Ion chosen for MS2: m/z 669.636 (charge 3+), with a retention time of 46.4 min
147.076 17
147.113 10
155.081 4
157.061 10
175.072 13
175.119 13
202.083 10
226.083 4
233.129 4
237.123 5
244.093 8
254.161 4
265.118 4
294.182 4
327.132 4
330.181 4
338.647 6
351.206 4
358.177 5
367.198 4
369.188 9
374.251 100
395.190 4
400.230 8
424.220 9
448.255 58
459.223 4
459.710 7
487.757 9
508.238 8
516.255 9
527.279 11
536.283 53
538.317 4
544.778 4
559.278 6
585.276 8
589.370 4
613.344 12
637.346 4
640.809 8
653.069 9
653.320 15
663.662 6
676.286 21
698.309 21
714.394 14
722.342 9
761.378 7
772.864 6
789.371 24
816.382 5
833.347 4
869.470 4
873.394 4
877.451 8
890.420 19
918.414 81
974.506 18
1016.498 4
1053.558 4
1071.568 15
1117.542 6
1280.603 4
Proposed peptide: SSSNSTYYTM(ox)GNHIPGFK (confident, 99%)
Mods: oxidation on M10
Calculated monoisotopic mass: 2005.8840 Da
Explained intensity: 24%
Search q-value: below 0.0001
Source protein: pyruvate dehydrogenase (acetyl-transferring) (Pyruvate, D7FIP4)
Position in protein: 188-205
Organism: Ectocarpus siliculosus
Neutral mass: 2005.886 Da
Order taken from the database: G11-I14
Labelled peaks:
- 147.113: y1
- 294.182: y2
- 351.206: y3
- 448.255: y4
- 869.470: y8
- 1016.498: y9
- 1117.542: y10
- 559.278: y10(2+)
- 1280.603: y11
- 640.809: y11(2+)
- 722.342: y12(2+)
- 772.864: y13(2+)
- 816.382: y14(2+)
- 873.394: y15(2+)
- 175.072: b2
- 527.279: y10-64(2+)
- 157.061: b2-18
- 244.093: b3-18
- 147.076: a2

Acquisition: Origin (species): Ectocarpus siliculosus. Histones acid-extracted from isolated nuclei, TCA-precipitated, separated on 14% SDS-PAGE; bands excised and digested with trypsin/LysC (or chymotrypsin, ArgC, elastase); nanoLC-MS/MS on Q Exactive HF-X or TripleTOF 6600, Mascot search. Sample details: strain: Ec32; material: histones from isolated nuclei; extract: acid-extracted histones, SDS-PAGE gel band, protease digest. The peptides come from proteins digested with trypsin. The measurements used Q Exactive HF-X as the mass spectrometer and HCD for fragmentation.